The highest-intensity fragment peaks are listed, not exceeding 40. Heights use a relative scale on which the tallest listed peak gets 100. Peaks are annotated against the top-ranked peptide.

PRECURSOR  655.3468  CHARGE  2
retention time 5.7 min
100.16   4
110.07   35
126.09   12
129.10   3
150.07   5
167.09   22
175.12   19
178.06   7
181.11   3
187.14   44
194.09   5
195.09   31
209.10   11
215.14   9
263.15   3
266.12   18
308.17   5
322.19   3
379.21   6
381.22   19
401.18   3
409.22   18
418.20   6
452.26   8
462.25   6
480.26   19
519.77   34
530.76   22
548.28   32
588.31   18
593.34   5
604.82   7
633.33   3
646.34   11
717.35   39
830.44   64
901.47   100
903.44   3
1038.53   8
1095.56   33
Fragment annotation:
| m/z | ion |
|---|---|
| 175.12 | y1 +R |
| 418.20 | y3 +NE |
| 588.31 | y4 +K[+42.0106] |
| 717.35 | y5 +E |
| 830.44 | y6 +I |
| 901.47 | y7 +A |
| 1038.53 | y8 +H |
| 519.77 | y8 2+ |
| 1095.56 | y9 +G |
| 548.28 | y9 2+ |
| 604.82 | y10 2+ +L |
| 215.14 | b2 +TL |
| 409.22 | b4 +GH |
| 480.26 | b5 +A |
| 593.34 | b6 +I |
| 401.18 | y3-NH3 |
| 462.25 | b5-H2O |
| 187.14 | a2 |
| 381.22 | a4 |
| 452.26 | a5 |
| 646.34 | precursor-H2O 2+ |
| 167.09 | int. GH-CO |
| 181.11 | int. HA-CO |
| 195.09 | int. GH |
| 209.10 | int. HA |
| 266.12 | int. GHA |
| 308.17 | int. LGH |
| 322.19 | int. HAI |
| 379.21 | int. LGHA |
| 110.07 | imm(H) |
| 126.09 | imm(K(ac)-NH3) |
Likeliest peptide: TLGHAIEK[+42.0106]NER, probability 99%
Molecular formula: C55H92N18O19
Mass error: +0.3 ppm
Share of listed intensity explained: 92%
Backbone bonds with an ion: 9 of 10
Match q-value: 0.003
Observed mass: 1308.679 Da
Residues the ladder does not order: N9-E10

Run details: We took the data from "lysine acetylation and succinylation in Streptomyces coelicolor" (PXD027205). organism=Streptomyces coelicolor. Conditions of this sample: strain: M145; material: mycelium cells; medium: TSB with 50 mM glucose; time: log phase, 2 days. Cleaved with trypsin. Acquired on Q Exactive HF-X with HCD.